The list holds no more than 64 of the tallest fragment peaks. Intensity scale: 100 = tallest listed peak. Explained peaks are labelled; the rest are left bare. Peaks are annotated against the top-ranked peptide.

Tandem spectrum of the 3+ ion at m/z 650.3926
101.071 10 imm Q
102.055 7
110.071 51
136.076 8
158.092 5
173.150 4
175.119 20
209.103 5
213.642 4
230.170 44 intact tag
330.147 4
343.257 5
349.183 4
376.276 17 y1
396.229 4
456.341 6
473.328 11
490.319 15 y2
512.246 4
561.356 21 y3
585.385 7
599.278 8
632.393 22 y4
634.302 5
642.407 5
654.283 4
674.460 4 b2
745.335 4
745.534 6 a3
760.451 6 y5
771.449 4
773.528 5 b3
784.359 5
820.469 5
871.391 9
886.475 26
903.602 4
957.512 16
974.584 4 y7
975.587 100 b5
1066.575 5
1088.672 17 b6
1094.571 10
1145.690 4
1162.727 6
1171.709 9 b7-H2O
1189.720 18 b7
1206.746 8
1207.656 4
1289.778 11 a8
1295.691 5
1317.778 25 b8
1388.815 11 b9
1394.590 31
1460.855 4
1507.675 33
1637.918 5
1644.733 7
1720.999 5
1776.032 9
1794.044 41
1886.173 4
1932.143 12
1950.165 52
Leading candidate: [+229.1629]-SK[+229.1629]VSDLTQAANK[+229.1629] (99%)
Mods: a TMT 6/10/11-plex tag on the N-terminus, a TMT 6/10/11-plex tag on K2 and a TMT 6/10/11-plex tag on K12
Molecular formula: C76[13C]12H152N19[15N]3O26
Error: -0.1 ppm
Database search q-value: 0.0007
From protein: Desmin (DES, P17661)
Position in protein: 298-309
Protein's organism: Homo sapiens
Residues whose order the peaks leave open: S1-K2, S4-D5

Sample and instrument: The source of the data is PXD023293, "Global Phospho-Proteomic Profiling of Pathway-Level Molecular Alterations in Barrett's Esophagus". The sample is from Homo sapiens. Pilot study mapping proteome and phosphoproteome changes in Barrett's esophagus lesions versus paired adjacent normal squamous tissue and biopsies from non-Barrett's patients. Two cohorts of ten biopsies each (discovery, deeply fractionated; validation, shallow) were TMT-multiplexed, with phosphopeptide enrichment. Experimental condition: material: esophageal biopsy; multiplexed: Barrett's esophagus, paired adjacent normal and non-Barrett's control biopsies. Protein cleavage by trypsin. Spectra were acquired on Q Exactive HF-X. The peak lists were processed by MaxQuant, which moves fragments of known charge to their 1+ m/z.